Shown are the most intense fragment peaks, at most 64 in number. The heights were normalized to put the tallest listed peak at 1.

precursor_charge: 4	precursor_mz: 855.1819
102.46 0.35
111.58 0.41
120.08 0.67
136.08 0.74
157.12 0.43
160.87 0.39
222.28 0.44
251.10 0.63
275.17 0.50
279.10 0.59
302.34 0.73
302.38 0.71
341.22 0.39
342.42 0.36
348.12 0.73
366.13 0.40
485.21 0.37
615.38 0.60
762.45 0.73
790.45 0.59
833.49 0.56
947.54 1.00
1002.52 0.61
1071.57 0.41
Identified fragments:
m/z 275.17: y3+
m/z 615.38: y6+
m/z 762.45: y7+
m/z 833.49: y8+
m/z 947.54: y9+
m/z 279.10: b2+
m/z 366.13: b3+
m/z 348.12: b3-H2O+
m/z 251.10: a2+
m/z 341.22: LQV internal
m/z 120.08: imm F
m/z 136.08: imm Y
Best hit: DYSLGATLNNEQITTVDFFQNVNAFLQVGAK
Conf.: 60%
Could also be: another sequence or form (prob. 40%)
Observed mass: 3416.698 Da

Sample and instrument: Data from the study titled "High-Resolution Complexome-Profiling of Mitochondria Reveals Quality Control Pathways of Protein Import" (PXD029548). Sample source (organism): Saccharomyces cerevisiae. The peptides come from proteins digested with trypsin. Spectrometer: Orbitrap Exploris 480.